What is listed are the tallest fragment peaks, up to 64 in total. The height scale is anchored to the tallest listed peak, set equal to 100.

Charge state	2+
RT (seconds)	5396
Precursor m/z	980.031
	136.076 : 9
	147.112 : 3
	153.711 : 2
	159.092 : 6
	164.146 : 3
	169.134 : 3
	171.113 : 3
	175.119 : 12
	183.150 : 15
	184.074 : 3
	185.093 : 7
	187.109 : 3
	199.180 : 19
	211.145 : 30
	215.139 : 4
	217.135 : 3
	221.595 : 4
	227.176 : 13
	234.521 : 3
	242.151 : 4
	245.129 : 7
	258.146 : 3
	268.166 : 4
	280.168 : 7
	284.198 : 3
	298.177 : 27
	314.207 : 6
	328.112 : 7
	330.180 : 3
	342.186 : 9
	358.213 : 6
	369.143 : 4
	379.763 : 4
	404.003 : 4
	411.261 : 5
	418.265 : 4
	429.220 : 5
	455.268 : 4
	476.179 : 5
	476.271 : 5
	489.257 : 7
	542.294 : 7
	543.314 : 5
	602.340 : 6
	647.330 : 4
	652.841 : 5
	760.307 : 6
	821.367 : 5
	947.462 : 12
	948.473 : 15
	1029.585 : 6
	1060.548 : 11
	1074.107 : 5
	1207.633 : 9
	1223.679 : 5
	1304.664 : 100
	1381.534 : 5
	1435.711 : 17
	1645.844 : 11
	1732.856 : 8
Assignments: 175.119 (y1) | 489.257 (y3) | 602.340 (y4) | 947.462 (y7) | 1060.548 (y8) | 1207.633 (y9) | 1304.664 (y10) | 652.841 (y10++) | 1435.711 (y11) | 1645.844 (y13) | 1732.856 (y14) | 227.176 (b2) | 314.207 (b3) | 411.261 (b4) | 199.180 (a2) | 183.150 (internal-PL-CO) | 185.093 (internal-SP) | 211.145 (internal-PL) | 217.135 (internal-PF-CO) | 245.129 (internal-PF) | 280.168 (internal-ISP-H2O) | 298.177 (internal-ISP) | 342.186 (internal-PLM) | 358.213 (internal-PFI) | 429.220 (internal-SPLM) | 159.092 (imm(W))
Assignment: LISPLMPFISEELWQR, almost certain
Modifications: none
Calculated monoisotopic mass: 1958.0336 Da
Explained intensity: 70%
Neutral mass: 1958.047 Da

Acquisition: The peptides come from proteins digested with trypsin. MS2 fragmentation method: HCD.